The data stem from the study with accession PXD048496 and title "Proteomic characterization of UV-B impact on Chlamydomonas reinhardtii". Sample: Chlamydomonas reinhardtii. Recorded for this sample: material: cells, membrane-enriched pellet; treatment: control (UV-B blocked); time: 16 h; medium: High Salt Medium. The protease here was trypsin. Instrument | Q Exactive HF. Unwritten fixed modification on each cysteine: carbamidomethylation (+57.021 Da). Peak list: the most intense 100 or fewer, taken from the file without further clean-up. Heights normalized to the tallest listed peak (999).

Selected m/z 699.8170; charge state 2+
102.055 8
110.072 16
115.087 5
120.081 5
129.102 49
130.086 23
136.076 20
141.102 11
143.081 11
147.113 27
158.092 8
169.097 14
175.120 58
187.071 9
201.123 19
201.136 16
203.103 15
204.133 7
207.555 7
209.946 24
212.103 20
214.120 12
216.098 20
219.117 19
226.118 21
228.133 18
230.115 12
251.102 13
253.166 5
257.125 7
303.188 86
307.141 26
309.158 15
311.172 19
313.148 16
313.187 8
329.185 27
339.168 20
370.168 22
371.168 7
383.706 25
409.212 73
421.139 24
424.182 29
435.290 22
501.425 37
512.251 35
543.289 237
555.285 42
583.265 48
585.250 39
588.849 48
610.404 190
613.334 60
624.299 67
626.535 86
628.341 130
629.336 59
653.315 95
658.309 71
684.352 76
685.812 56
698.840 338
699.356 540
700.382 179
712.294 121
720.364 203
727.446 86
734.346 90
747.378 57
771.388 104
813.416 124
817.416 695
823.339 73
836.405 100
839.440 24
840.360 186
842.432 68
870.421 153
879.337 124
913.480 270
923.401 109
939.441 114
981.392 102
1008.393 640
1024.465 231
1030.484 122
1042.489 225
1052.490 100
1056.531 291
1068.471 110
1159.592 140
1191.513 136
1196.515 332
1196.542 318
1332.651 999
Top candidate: TTGAEVQEM[Dioxidation]ICK
Confidence in the match: uncertain, 40%
Fragment annotation: y(1) +K = 147.113, y(2) +C = 307.141, y(4) +M[Dioxidation]I = 583.265, y(5) +E = 712.294, y(6) +Q = 840.360, y(7) +V = 939.441, y(8) +E = 1068.471, y(10) +GA = 1196.542, b(2) +TT = 203.103, y(1)-18 = 129.102, y(1)-17 = 130.086, y(6)-17 = 823.339, b(4)-18 = 313.148, imm. E = 102.055